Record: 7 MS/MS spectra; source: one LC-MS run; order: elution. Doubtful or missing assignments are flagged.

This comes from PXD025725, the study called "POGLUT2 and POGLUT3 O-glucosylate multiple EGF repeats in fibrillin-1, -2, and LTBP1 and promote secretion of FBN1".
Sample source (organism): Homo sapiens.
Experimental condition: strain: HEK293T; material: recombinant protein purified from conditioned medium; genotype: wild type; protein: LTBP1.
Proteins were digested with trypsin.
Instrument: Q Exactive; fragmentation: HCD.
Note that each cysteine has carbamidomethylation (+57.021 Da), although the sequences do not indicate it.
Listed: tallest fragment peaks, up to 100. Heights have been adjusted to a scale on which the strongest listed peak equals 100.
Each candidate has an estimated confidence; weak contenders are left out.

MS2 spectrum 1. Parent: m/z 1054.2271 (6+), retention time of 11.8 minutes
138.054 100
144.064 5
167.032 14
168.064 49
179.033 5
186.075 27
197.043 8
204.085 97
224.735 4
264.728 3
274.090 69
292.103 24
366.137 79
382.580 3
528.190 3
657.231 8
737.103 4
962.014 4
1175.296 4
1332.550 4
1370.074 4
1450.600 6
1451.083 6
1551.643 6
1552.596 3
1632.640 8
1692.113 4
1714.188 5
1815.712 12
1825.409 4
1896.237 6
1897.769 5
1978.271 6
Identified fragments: nothing assigned
Possible peptides: no reliable match

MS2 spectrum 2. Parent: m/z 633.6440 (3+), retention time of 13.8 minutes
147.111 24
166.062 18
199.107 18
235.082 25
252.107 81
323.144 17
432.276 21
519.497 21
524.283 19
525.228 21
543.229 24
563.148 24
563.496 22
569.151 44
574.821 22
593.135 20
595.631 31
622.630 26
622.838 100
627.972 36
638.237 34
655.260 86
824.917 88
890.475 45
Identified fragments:
| m/z | ion |
|---|---|
| 147.111 | y1 +K |
| 432.276 | y4 +VSV |
| 890.475 | y8 |
| 622.838 | y11++ +PEK |
| 595.631 | y15+++ |
| 252.107 | b2 +NH |
| 655.260 | b5 +KCD |
| 235.082 | b2-NH3 |
| 638.237 | b5-NH3 |
| 627.972 | precursor-NH3+++ |
Possible peptides: {"NHKCDPEKETVEVSVK": "90%"}

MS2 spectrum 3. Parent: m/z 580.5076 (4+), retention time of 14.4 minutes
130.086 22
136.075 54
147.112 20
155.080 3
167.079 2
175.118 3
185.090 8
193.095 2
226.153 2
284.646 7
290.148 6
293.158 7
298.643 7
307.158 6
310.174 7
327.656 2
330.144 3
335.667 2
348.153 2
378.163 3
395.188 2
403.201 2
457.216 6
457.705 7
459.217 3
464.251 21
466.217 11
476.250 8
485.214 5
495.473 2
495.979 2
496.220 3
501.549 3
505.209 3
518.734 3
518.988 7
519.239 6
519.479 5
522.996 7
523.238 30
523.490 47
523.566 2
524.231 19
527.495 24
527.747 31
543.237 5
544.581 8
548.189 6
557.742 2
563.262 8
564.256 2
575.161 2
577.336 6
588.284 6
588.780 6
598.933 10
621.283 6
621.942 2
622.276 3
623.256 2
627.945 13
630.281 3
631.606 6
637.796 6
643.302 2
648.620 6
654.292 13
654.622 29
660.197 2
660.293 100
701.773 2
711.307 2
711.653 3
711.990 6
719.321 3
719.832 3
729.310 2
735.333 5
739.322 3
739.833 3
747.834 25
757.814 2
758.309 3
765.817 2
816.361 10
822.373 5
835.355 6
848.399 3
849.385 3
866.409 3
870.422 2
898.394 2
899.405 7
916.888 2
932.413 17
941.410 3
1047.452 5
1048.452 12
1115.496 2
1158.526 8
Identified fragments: nothing assigned
Possible peptides: none found

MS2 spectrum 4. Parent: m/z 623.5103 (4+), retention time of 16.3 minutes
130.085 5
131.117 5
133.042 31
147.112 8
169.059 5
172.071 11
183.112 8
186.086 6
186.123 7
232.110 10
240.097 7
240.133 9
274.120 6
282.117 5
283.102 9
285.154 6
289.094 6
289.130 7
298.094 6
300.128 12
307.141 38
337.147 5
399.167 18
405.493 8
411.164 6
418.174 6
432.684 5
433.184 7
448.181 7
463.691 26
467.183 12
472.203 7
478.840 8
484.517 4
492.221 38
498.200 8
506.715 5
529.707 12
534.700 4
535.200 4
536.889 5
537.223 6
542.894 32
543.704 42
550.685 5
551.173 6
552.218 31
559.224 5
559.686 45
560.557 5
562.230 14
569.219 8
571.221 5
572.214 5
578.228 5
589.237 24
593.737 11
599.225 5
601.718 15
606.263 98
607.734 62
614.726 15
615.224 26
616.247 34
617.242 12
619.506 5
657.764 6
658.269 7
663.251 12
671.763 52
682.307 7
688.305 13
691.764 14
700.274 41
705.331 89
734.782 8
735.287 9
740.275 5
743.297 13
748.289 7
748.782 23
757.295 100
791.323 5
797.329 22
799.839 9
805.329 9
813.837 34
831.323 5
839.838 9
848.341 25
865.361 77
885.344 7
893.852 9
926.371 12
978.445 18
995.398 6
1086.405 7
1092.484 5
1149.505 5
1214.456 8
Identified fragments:
| m/z | ion |
|---|---|
| 147.112 | y1 +K |
| 307.141 | y2 +C |
| 492.221 | y4 +GQ |
| 606.263 | y5 +N |
| 705.331 | y6 +V |
| 865.361 | y7 +C |
| 433.184 | y7++ |
| 978.445 | y8 +L |
| 1092.484 | y9 +N |
| 1149.505 | y10 +G |
| 298.094 | b2 +HC |
| 569.219 | b4 +RD |
| 682.307 | b5 +I |
| 797.329 | b6 +D |
| 399.167 | b6++ |
| 926.371 | b7 +E |
| 463.691 | b7++ |
| 1086.405 | b8 +C |
| 543.704 | b8++ |
| 1214.456 | b9 +Q |
| 607.734 | b9++ |
| 405.493 | b9+++ |
| 671.763 | b10++ +Q |
| 448.181 | b10+++ |
| 700.274 | b11++ +G |
| 467.183 | b11+++ |
| 757.295 | b12++ +N |
| 813.837 | b13++ +L |
| 542.894 | b13+++ |
| 893.852 | b14++ +C |
| 130.085 | y1-NH3 |
| 289.130 | y2-H2O |
| 418.174 | y3-NH3 |
| 589.237 | y5-NH3 |
| 688.305 | y6-NH3 |
| 848.341 | y7-NH3 |
| 534.700 | b8-H2O++ |
| 599.225 | b9-NH3++ |
| 663.251 | b10-NH3++ |
| 691.764 | b11-NH3++ |
| 748.289 | b12-H2O++ |
| 748.782 | b12-NH3++ |
| 805.329 | b13-NH3++ |
| 885.344 | b14-NH3++ |
| 172.071 | internal GN |
| 186.086 | internal QG |
| 274.120 | internal LC |
| 285.154 | internal GNL |
| 289.094 | internal CQ |
| 300.128 | internal QGN |
| 133.042 | imm. C(cam) |
| 535.200 | b8-H2O++ M+1 |
Possible peptides: {"HCRDIDECQQGNLCVNGQCK": "99%"}

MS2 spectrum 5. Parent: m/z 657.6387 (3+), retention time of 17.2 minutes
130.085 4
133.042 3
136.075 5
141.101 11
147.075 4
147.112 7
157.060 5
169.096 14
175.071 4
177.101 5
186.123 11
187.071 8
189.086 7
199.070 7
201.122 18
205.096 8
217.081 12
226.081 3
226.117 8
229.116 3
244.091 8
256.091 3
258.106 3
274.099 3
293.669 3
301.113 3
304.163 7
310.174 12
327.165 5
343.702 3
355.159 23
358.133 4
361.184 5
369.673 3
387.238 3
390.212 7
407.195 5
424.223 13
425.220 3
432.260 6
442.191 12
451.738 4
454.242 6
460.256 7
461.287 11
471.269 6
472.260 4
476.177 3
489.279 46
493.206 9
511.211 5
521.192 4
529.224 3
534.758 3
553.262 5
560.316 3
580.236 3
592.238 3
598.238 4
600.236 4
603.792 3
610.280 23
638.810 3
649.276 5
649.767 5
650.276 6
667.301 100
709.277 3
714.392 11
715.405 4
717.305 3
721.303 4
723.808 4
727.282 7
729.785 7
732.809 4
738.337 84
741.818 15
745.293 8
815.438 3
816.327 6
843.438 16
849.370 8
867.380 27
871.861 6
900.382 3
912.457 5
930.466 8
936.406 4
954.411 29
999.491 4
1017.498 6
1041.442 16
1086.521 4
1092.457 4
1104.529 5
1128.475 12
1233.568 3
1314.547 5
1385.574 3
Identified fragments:
| m/z | ion |
|---|---|
| 147.112 | y1 +K |
| 310.174 | y2 +Y |
| 553.262 | y4 +EN |
| 610.280 | y5 +G |
| 667.301 | y6 +G |
| 738.337 | y7 +A |
| 369.673 | y7++ |
| 867.380 | y8 +E |
| 954.411 | y9 +S |
| 1041.442 | y10 +S |
| 1128.475 | y11 +S |
| 1314.547 | y13 +GE |
| 1385.574 | y14 +A |
| 741.818 | y15++ +P |
| 186.123 | b2 +GK |
| 390.212 | b4 +GF |
| 489.279 | b5 +V |
| 293.669 | b6++ +P |
| 714.392 | b8 +AG |
| 843.438 | b9 +E |
| 930.466 | b10 +S |
| 1017.498 | b11 +S |
| 1104.529 | b12 +S |
| 1233.568 | b13 +E |
| 130.085 | y1-NH3 |
| 407.195 | y3-NH3 |
| 650.276 | y6-NH3 |
| 849.370 | y8-H2O |
| 936.406 | y9-H2O |
| 732.809 | y15-H2O++ |
| 169.096 | b2-NH3 |
| 226.117 | b3-NH3 |
| 471.269 | b5-H2O |
| 912.457 | b10-H2O |
| 999.491 | b11-H2O |
| 1086.521 | b12-H2O |
| 461.287 | a5 |
| 815.438 | a9 |
| 147.075 | internal SS-CO |
| 157.060 | internal SS-H2O |
| 175.071 | internal SS |
| 177.101 | internal GF-CO |
| 187.071 | internal GE |
| 189.086 | internal ES-CO |
| 199.070 | internal ES-H2O |
| 205.096 | internal GF |
| 217.081 | internal ES |
| 226.081 | internal EN-H2O |
| 244.091 | internal EN |
| 258.106 | internal AGE |
| 301.113 | internal GEN |
| 304.163 | internal GFV |
| 355.159 | internal PAGE |
| 358.133 | internal GGEN |
| 432.260 | internal KGFV |
| 442.191 | internal PAGES |
| 529.224 | internal PAGESS |
| 136.075 | imm. Y |
Possible peptides: {"GKGFVPAGESSSEAGGENYK": "99%"}

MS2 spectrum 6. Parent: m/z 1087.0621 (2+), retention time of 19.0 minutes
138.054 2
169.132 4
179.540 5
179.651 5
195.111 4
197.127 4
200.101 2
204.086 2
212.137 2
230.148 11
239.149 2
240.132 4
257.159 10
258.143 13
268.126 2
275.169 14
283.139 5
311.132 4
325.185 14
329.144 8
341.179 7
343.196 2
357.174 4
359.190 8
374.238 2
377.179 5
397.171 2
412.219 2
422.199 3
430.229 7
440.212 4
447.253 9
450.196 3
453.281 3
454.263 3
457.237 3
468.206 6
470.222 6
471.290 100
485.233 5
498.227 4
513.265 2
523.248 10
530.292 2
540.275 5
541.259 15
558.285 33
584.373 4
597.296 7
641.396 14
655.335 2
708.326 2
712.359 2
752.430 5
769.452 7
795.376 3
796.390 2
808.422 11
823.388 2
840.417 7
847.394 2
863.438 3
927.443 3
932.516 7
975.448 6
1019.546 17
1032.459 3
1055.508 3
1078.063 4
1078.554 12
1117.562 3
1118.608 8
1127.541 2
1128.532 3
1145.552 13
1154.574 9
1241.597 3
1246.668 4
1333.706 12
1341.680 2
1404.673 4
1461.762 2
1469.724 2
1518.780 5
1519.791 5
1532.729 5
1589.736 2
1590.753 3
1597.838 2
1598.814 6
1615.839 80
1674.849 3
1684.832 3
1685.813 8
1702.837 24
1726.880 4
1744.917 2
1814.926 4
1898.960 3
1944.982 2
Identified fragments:
| m/z | ion |
|---|---|
| 275.169 | y2 +QK |
| 374.238 | y3 +V |
| 471.290 | y4 +P |
| 584.373 | y5 +L |
| 641.396 | y6 +G |
| 769.452 | y7 +Q |
| 932.516 | y8 +Y |
| 1019.546 | y9 +S |
| 1118.608 | y10 +V |
| 1246.668 | y11 +Q |
| 1333.706 | y12 +S |
| 1461.762 | y13 +Q |
| 1518.780 | y14 +G |
| 1615.839 | y15 +P |
| 808.422 | y15++ |
| 1814.926 | y17 +AQ |
| 230.148 | b2 +TK |
| 359.190 | b3 +E |
| 430.229 | b4 +A |
| 558.285 | b5 +Q |
| 655.335 | b6 +P |
| 712.359 | b7 +G |
| 840.417 | b8 +Q |
| 927.443 | b9 +S |
| 1055.508 | b10 +Q |
| 1154.574 | b11 +V |
| 1241.597 | b12 +S |
| 1404.673 | b13 +Y |
| 1532.729 | b14 +Q |
| 1589.736 | b15 +G |
| 795.376 | b15++ |
| 1702.837 | b16 +L |
| 1898.960 | b18 +PV |
| 257.159 | y2-H2O |
| 258.143 | y2-NH3 |
| 453.281 | y4-H2O |
| 454.263 | y4-NH3 |
| 752.430 | y7-NH3 |
| 1597.838 | y15-H2O |
| 1598.814 | y15-NH3 |
| 1726.880 | y16-NH3 |
| 863.438 | y16-H2O++ |
| 212.137 | b2-H2O |
| 341.179 | b3-H2O |
| 412.219 | b4-H2O |
| 540.275 | b5-H2O |
| 541.259 | b5-NH3 |
| 823.388 | b8-NH3 |
| 1684.832 | b16-H2O |
| 1685.813 | b16-NH3 |
| 530.292 | a5 |
| 1078.063 | precursor-H2O++ |
| 1078.554 | precursor-NH3++ |
| 169.132 | internal PV-CO |
| 197.127 | internal PV |
| 200.101 | internal AQ |
| 283.139 | internal QPG |
| 311.132 | internal EAQ-H2O |
| 325.185 | internal PVQ |
| 329.144 | internal EAQ |
| 457.237 | internal KEAQ |
| 498.227 | internal PGQSQ |
| 597.296 | internal PGQSQV |
| 1519.791 | y14 M+1 |
| 1590.753 | b15 M+1 |
Possible peptides: {"TKEAQPGQSQVSYQGLPVQK": "99%"}

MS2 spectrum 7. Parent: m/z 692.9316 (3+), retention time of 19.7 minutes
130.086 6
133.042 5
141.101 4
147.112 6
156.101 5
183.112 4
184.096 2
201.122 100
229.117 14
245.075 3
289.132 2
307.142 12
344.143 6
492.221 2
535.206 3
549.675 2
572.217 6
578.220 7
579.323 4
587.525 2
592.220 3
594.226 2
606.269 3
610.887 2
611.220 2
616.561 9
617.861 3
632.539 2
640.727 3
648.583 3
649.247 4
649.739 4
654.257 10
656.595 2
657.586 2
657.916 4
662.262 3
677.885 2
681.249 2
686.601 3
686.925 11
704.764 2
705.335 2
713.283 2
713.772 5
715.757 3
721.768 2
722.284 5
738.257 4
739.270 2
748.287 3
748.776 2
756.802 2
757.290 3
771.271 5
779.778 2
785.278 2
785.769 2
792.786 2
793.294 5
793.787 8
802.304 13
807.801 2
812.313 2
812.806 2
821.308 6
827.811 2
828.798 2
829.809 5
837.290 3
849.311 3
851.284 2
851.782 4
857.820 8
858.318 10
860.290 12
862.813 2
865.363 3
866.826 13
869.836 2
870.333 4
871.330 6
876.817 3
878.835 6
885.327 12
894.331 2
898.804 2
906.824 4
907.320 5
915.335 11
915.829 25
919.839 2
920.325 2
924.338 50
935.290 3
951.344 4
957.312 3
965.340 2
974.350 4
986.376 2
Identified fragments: nothing assigned
Possible peptides: no peptide assigned